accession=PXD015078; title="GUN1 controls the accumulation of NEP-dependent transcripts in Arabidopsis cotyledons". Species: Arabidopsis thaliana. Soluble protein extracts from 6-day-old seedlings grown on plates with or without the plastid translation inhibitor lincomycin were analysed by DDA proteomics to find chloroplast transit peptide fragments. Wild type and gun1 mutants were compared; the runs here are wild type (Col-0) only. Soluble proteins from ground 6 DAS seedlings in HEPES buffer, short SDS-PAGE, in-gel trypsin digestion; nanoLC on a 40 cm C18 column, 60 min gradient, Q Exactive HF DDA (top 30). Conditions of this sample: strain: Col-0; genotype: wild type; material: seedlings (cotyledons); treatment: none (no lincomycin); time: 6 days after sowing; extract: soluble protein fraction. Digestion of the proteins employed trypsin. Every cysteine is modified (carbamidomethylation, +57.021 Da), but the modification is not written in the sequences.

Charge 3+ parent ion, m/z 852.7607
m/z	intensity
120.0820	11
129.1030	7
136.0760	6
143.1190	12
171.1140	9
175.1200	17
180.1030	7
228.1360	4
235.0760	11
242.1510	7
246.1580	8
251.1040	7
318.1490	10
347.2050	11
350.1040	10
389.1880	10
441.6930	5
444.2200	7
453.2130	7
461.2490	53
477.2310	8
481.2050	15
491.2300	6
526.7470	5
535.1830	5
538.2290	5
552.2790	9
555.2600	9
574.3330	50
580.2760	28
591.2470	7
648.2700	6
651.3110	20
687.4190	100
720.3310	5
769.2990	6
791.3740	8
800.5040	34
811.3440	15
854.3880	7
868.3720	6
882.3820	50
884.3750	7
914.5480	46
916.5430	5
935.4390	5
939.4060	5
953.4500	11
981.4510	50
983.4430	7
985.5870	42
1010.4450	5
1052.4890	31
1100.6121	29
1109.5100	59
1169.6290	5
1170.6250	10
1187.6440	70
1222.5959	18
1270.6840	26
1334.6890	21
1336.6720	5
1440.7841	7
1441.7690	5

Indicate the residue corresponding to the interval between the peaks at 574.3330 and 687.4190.
A difference of 113.0860 is observed; it matches leucine or isoleucine (L/I), residue mass 113.0841.

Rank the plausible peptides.
IDDHVACAVAGIM[+15.9949]SDANILINTAR - confident

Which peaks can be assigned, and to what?
- 143.1190: internal VA-CO
- 171.1140: internal VA
- 175.1200: y1
- 228.1360: internal NI
- 235.0760: internal M[+15.9949]S
- 242.1510: internal AVA
- 246.1580: y2
- 318.1490: internal GIM[+15.9949]
- 347.2050: y3
- 350.1040: internal M[+15.9949]SD
- 389.1880: internal AGIM[+15.9949]
- 441.6930: b8++
- 444.2200: y4-NH3
- 453.2130: a4
- 461.2490: y4
- 481.2050: b4
- 491.2300: b9++
- 526.7470: b10++
- 552.2790: a5
- 555.2600: b11++
- 574.3330: y5
- 580.2760: b5
- 651.3110: b6
- 687.4190: y6
- 800.5040: y7
- 811.3440: b7
- 854.3880: a8
- 882.3820: b8
- 914.5480: y8
- 935.4390: b18++
- 953.4500: a9
- 981.4510: b9
- 985.5870: y9
- 1052.4890: b10
- 1100.6121: y10
- 1109.5100: b11
- 1169.6290: y11-H2O
- 1170.6250: y11-NH3
- 1187.6440: y11
- 1222.5959: b12
- 1270.6840: y12-CH4SO
- 1334.6890: y12
- 1440.7841: y14-CH4SO

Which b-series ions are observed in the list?
b4, b5, b6, b7, b8, b9, b10, b11, b12 and b18.

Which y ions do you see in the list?
y1, y2, y3, y4, y5, y6, y7, y8, y9, y10, y11 and y12.

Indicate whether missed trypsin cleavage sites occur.
No missed sites.

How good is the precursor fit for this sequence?
That is an error of +5.1 ppm, since the calculated m/z is 852.7563.